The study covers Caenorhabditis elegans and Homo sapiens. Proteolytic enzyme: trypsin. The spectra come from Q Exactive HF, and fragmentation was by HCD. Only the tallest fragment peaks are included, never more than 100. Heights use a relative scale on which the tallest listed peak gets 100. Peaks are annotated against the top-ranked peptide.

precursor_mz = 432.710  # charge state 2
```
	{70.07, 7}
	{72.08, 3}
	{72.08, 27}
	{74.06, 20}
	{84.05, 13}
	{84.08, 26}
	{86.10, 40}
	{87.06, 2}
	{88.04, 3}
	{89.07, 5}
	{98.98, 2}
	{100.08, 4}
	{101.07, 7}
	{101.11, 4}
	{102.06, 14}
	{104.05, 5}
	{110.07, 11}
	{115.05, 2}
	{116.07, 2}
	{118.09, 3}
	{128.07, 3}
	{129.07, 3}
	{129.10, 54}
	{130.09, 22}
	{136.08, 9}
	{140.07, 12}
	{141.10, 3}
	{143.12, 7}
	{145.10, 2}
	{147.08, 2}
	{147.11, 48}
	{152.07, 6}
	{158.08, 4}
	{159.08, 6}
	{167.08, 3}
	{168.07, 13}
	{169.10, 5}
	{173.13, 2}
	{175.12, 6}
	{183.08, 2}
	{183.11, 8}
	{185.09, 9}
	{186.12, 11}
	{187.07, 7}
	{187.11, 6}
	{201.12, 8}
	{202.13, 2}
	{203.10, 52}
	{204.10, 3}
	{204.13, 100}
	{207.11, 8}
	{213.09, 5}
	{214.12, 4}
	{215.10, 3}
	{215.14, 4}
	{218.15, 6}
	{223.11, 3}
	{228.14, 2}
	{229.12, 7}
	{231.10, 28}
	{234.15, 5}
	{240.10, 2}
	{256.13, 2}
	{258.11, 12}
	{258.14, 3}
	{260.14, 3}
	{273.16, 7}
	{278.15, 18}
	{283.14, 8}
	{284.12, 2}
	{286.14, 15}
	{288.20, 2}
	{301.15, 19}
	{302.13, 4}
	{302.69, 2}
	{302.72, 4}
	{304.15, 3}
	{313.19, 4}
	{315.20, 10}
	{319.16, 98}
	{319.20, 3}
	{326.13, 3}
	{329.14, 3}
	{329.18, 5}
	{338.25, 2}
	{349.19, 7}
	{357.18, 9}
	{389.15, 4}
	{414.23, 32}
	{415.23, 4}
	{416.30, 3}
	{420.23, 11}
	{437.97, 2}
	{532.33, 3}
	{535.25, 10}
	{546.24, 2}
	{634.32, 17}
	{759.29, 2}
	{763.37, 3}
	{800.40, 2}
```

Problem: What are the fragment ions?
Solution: 129.10 y1-18 | 203.10 a2 | 147.11 y1 | 231.10 b2 | 72.08 Imm-V | 84.08 Imm-K-17 | 130.09 y1-17 | 74.06 a1 | 278.15 y2 | 634.32 y6 | 286.14 int(VDA) | 102.06 Imm-E | 84.05 Imm-E-18 | 258.11 int(DAA) | 420.23 y4 | 535.25 y5 | 357.18 int(VDAA) | 349.19 y3 | 104.05 Imm-M | 213.09 b2-18 | 389.15 int(DAAM) | 101.11 Imm-K | 763.37 y7 | 88.04 Imm-D | 260.14 y2-18

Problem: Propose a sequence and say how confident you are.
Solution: {"TEVDAAMK": "99%"}

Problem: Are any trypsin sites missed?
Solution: Zero missed sites.

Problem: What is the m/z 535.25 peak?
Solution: The ion observed at m/z 535.25 is y5. It represents the last 5 residues (DAAMK), charge 1+.